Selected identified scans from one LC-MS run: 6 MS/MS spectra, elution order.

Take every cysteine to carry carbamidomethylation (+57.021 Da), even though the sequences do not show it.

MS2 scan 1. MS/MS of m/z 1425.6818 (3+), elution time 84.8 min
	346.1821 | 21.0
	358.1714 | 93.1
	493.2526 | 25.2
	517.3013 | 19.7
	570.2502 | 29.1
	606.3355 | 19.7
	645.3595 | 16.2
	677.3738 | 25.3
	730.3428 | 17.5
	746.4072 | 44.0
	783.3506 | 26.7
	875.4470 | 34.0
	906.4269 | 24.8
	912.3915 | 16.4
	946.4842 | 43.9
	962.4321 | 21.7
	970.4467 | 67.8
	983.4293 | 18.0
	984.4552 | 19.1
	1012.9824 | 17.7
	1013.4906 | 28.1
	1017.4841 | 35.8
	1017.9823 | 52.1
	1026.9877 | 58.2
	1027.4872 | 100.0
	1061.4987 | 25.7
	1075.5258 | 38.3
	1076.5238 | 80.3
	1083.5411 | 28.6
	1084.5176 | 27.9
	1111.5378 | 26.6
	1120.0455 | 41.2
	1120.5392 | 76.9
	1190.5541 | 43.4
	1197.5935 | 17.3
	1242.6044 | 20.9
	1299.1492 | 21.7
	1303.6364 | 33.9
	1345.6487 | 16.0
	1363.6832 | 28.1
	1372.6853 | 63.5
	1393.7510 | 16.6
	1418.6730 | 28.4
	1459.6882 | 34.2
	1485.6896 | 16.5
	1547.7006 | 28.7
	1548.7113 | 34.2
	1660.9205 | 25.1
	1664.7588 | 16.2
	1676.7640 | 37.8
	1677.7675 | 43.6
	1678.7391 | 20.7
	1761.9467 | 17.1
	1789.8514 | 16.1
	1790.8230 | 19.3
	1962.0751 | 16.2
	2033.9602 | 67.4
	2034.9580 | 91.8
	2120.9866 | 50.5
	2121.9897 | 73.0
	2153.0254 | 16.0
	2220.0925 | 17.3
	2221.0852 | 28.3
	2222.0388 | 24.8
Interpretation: KNDPDKTGQVNFDGFFEIVSPFLEEDLDEAETQQELK via the M+3 peak - secure
Assigned peaks:
* 517.3013 = y4
* 645.3595 = y5
* 746.4072 = y6
* 875.4470 = y7
* 946.4842 = y8
* 1075.5258 = y9
* 1190.5541 = y10
* 1303.6364 = y11
* 1418.6730 = y12
* 1547.7006 = y13
* 1676.7640 = y14
* 1789.8514 = y15
* 2033.9602 = y17
* 1017.4841 = y17++
* 2120.9866 = y18
* 2220.0925 = y19
* 358.1714 = b3
* 570.2502 = b5
* 1083.5411 = b10
* 1197.5935 = b11
* 1459.6882 = b13
* 730.3428 = b13++
* 970.4467 = b17++
* 1026.9877 = b18++
* 1076.5238 = b19++
* 1120.0455 = b20++
* 2034.9580 = b18-H2O
* 1017.9823 = b18-H2O++
* 2221.0852 = b20-H2O
* 2222.0388 = b20-NH3
* 1111.5378 = b20-NH3++
* 1027.4872 = b18++ isotope
* 1120.5392 = b20++ isotope
* 1548.7113 = y13 isotope
* 1677.7675 = y14 isotope
* 2121.9897 = y18 isotope

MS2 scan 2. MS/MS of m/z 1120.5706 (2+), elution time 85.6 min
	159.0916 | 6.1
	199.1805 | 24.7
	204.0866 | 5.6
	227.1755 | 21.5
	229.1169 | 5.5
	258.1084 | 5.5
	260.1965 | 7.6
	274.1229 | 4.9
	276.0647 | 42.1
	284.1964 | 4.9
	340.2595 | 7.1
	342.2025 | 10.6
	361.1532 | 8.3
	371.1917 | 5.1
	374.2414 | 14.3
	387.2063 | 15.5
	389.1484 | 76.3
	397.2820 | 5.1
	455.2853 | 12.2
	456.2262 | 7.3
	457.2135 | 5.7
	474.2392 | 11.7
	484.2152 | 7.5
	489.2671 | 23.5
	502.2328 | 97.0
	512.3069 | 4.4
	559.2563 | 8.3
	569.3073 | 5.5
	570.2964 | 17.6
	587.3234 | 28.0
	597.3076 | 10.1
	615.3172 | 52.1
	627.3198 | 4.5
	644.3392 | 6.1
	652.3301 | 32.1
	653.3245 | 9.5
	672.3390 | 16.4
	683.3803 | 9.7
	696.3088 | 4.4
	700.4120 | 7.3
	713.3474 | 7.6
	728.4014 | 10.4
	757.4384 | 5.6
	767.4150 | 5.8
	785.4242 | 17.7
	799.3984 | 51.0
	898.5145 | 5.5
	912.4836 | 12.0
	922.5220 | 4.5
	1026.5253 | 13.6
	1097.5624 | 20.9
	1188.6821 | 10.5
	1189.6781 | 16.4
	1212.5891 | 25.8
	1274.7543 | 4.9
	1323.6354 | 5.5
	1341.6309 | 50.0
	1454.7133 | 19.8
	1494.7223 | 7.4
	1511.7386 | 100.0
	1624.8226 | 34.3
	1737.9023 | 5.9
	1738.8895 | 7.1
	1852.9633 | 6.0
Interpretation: LICDLLGLEDANIFYDNLK via the M+1 peak - secure
Assigned peaks:
* 260.1965 = y2
* 374.2414 = y3
* 489.2671 = y4
* 652.3301 = y5
* 799.3984 = y6
* 912.4836 = y7
* 1026.5253 = y8
* 1097.5624 = y9
* 1212.5891 = y10
* 1341.6309 = y11
* 1454.7133 = y12
* 1511.7386 = y13
* 1624.8226 = y14
* 1737.9023 = y15
* 227.1755 = b2
* 387.2063 = b3
* 502.2328 = b4
* 615.3172 = b5
* 728.4014 = b6
* 785.4242 = b7
* 898.5145 = b8
* 1494.7223 = y13-NH3
* 597.3076 = b5-H2O
* 767.4150 = b7-H2O
* 199.1805 = a2
* 474.2392 = a4
* 587.3234 = a5
* 229.1169 = internal DL
* 274.1229 = internal IC
* 276.0647 = internal CD
* 284.1964 = internal LLG
* 342.2025 = internal DLL
* 389.1484 = internal ICD
* 397.2820 = internal LLGL

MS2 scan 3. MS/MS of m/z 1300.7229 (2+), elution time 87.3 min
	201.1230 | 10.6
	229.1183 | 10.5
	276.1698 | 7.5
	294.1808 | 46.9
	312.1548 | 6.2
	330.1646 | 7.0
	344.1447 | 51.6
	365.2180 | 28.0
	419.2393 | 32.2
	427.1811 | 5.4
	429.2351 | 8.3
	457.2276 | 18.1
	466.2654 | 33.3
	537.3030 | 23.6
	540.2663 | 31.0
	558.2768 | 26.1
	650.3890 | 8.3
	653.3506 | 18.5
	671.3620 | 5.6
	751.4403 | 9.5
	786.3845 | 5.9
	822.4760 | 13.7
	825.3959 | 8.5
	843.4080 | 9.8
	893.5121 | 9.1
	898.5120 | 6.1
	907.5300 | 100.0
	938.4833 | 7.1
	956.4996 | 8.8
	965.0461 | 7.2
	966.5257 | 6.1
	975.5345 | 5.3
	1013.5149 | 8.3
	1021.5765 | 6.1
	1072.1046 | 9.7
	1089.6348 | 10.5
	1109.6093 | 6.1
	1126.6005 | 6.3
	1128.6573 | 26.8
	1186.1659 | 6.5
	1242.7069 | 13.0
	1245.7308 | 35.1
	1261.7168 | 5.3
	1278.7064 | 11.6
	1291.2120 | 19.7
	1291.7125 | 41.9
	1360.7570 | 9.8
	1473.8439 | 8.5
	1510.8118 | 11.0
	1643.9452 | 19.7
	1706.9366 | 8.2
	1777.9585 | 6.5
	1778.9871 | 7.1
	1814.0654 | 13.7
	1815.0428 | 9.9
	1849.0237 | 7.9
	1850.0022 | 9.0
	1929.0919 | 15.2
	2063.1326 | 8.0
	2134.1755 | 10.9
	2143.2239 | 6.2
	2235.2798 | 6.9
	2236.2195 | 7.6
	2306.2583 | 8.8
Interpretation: DLDITIDGLGLIDRPVAATLATAFK via the M+1 peak - secure
Assigned peaks:
* 294.1808 = y2
* 365.2180 = y3
* 466.2654 = y4
* 537.3030 = y5
* 650.3890 = y6
* 751.4403 = y7
* 822.4760 = y8
* 893.5121 = y9
* 1089.6348 = y11
* 1245.7308 = y12
* 1360.7570 = y13
* 1473.8439 = y14
* 1643.9452 = y16
* 1814.0654 = y18
* 907.5300 = y18++
* 1929.0919 = y19
* 965.0461 = y19++
* 1021.5765 = y20++
* 2143.2239 = y21
* 1072.1046 = y21++
* 1128.6573 = y22++
* 1186.1659 = y23++
* 1242.7069 = y24++
* 229.1183 = b2
* 344.1447 = b3
* 457.2276 = b4
* 558.2768 = b5
* 671.3620 = b6
* 786.3845 = b7
* 843.4080 = b8
* 956.4996 = b9
* 1013.5149 = b10
* 1126.6005 = b11
* 1510.8118 = b14
* 1706.9366 = b16
* 1777.9585 = b17
* 1849.0237 = b18
* 975.5345 = b19++
* 2063.1326 = b20
* 2134.1755 = b21
* 2306.2583 = b23
* 276.1698 = y2-H2O
* 540.2663 = b5-H2O
* 653.3506 = b6-H2O
* 825.3959 = b8-H2O
* 938.4833 = b9-H2O
* 966.5257 = b19-H2O++
* 1109.6093 = b22-NH3++
* 201.1230 = a2
* 429.2351 = a4
* 1291.2120 = prec-H2O++
* 1291.7125 = prec-NH3++
* 312.1548 = internal DIT-H2O
* 330.1646 = internal DIT

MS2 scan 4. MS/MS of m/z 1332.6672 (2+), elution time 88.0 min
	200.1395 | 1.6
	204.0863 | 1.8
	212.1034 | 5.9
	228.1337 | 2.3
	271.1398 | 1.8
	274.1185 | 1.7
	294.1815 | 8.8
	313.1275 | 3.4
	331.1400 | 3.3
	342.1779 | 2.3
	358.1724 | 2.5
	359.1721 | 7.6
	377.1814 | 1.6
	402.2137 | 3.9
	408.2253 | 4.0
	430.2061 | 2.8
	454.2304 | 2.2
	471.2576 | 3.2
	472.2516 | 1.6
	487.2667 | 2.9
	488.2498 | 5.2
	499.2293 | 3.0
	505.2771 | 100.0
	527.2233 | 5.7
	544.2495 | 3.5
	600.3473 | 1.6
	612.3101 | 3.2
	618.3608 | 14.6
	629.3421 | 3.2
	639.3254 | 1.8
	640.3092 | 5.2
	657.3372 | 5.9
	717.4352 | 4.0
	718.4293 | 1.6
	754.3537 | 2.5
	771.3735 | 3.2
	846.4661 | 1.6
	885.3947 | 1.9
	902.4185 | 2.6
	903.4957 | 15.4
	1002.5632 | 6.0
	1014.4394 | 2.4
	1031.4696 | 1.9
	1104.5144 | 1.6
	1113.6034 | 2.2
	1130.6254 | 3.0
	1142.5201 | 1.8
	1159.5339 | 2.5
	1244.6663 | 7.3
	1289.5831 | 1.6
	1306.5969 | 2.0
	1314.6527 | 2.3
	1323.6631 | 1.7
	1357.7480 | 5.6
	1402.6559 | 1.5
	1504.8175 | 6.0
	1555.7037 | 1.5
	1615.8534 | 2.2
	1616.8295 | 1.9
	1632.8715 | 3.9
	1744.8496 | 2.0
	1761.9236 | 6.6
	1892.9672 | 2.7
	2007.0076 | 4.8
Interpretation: WSGVNINMEQFLNQVGEVIPNFK via the M+1 peak - secure
Assigned peaks:
* 294.1815 = y2
* 408.2253 = y3
* 505.2771 = y4
* 618.3608 = y5
* 717.4352 = y6
* 846.4661 = y7
* 903.4957 = y8
* 1002.5632 = y9
* 1130.6254 = y10
* 1244.6663 = y11
* 1357.7480 = y12
* 1504.8175 = y13
* 1632.8715 = y14
* 1761.9236 = y15
* 1892.9672 = y16
* 2007.0076 = y17
* 274.1185 = b2
* 331.1400 = b3
* 430.2061 = b4
* 544.2495 = b5
* 657.3372 = b6
* 771.3735 = b7
* 902.4185 = b8
* 1031.4696 = b9
* 1159.5339 = b10
* 1306.5969 = b11
* 487.2667 = y4-H2O
* 488.2498 = y4-NH3
* 1113.6034 = y10-NH3
* 1615.8534 = y14-NH3
* 313.1275 = b3-H2O
* 527.2233 = b5-NH3
* 639.3254 = b6-H2O
* 640.3092 = b6-NH3
* 754.3537 = b7-NH3
* 885.3947 = b8-NH3
* 1014.4394 = b9-NH3
* 1402.6559 = b12-NH3
* 402.2137 = a4
* 629.3421 = a6
* 1323.6631 = prec-NH3++
* 200.1395 = internal NI-CO
* 212.1034 = internal PN
* 228.1337 = internal NI
* 271.1398 = internal GVN
* 342.1779 = internal NIN
* 358.1724 = internal SGVN
* 359.1721 = internal INM

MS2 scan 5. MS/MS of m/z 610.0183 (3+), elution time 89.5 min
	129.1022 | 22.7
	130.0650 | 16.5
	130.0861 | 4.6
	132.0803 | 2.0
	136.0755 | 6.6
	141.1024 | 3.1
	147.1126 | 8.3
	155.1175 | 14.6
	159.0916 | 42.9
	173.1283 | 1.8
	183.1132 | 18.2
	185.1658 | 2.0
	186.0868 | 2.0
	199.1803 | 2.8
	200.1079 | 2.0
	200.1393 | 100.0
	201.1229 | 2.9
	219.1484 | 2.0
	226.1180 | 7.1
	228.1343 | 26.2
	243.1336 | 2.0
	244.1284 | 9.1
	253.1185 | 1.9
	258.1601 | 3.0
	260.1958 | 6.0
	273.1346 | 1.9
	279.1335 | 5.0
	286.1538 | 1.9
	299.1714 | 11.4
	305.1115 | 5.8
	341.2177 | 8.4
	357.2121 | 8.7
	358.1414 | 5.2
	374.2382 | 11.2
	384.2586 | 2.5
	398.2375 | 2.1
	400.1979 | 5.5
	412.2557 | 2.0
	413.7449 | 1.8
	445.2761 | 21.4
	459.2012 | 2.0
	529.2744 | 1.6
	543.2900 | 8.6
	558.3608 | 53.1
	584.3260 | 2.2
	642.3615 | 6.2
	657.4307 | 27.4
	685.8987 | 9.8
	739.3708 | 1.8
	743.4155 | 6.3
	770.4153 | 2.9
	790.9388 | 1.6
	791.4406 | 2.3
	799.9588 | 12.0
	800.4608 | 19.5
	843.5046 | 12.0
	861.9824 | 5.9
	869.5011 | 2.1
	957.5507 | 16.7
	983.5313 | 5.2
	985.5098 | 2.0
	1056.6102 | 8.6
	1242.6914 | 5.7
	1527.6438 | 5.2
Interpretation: NLLDKWVNWVLANIK via the M+2 peak - secure
Assigned peaks:
* 147.1126 = y1
* 260.1958 = y2
* 374.2382 = y3
* 445.2761 = y4
* 558.3608 = y5
* 657.4307 = y6
* 843.5046 = y7
* 957.5507 = y8
* 1056.6102 = y9
* 1242.6914 = y10
* 685.8987 = y11++
* 743.4155 = y12++
* 799.9588 = y13++
* 228.1343 = b2
* 341.2177 = b3
* 770.4153 = b6
* 869.5011 = b7
* 983.5313 = b8
* 129.1022 = y1-H2O
* 130.0861 = y1-NH3
* 357.2121 = y3-NH3
* 413.7449 = y7-NH3++
* 790.9388 = y13-H2O++
* 791.4406 = y13-NH3++
* 200.1393 = a2
* 186.0868 = internal AN
* 244.1284 = internal DK
* 258.1601 = internal WV-CO
* 286.1538 = internal WV
* 299.1714 = internal LAN
* 398.2375 = internal VLAN
* 400.1979 = internal WVN
* 412.2557 = internal LANI
* 529.2744 = internal DKWV
* 543.2900 = internal LDKW
* 159.0916 = Imm-W
* 800.4608 = y13++ isotope

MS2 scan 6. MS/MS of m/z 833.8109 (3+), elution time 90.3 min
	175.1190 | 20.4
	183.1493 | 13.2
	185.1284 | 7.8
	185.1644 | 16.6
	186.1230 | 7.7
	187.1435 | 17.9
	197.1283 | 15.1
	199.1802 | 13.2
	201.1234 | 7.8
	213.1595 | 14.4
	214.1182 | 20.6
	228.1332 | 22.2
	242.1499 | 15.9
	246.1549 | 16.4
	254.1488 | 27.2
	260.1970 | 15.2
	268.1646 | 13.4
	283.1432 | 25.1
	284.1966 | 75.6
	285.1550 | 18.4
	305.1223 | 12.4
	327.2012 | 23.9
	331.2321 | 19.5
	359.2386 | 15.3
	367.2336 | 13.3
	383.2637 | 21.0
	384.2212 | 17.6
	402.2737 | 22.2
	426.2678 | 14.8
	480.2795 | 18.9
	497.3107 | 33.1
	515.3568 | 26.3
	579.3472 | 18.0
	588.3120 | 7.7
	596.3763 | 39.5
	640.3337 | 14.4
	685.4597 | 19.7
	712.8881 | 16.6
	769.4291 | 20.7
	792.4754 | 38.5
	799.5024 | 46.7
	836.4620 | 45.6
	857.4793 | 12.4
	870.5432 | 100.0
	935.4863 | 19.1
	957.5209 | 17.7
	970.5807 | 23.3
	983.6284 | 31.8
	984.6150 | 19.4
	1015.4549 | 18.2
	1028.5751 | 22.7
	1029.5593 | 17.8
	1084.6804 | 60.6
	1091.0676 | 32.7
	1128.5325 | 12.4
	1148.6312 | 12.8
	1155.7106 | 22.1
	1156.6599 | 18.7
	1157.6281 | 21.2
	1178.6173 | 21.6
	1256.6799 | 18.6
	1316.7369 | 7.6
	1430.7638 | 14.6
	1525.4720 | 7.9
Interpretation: AVLVNVFGGIVNCATIANGIIAALK via the M+1 peak - probable; AVLVNVFGGIVN[Deamidated]CATIANGIIAALK - outside chance
Assigned peaks for the leading candidate:
* 260.1970 = y2
* 331.2321 = y3
* 402.2737 = y4
* 515.3568 = y5
* 685.4597 = y7
* 799.5024 = y8
* 870.5432 = y9
* 983.6284 = y10
* 1084.6804 = y11
* 1155.7106 = y12
* 284.1966 = b3
* 383.2637 = b4
* 497.3107 = b5
* 596.3763 = b6
* 857.4793 = b9
* 970.5807 = b10
* 480.2795 = b5-NH3
* 579.3472 = b6-NH3
* 185.1284 = internal IA
* 185.1644 = internal VL-CO
* 186.1230 = internal VN-CO
* 213.1595 = internal VL
* 214.1182 = internal VN
* 228.1332 = internal GGI
* 285.1550 = internal NGI
* 327.2012 = internal LVN
* 384.2212 = internal GIVN
* 426.2678 = internal VLVN

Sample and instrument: Sample origin: Psylliodes chrysocephalus. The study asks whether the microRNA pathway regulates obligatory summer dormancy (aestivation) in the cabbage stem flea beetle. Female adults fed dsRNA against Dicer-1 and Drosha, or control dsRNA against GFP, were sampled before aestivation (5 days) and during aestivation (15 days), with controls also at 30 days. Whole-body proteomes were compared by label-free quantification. Sample conditions: material: whole body, adult females (pool of 4). Enzyme used for proteolysis: trypsin. The spectra come from Q Exactive, and fragmentation was by HCD.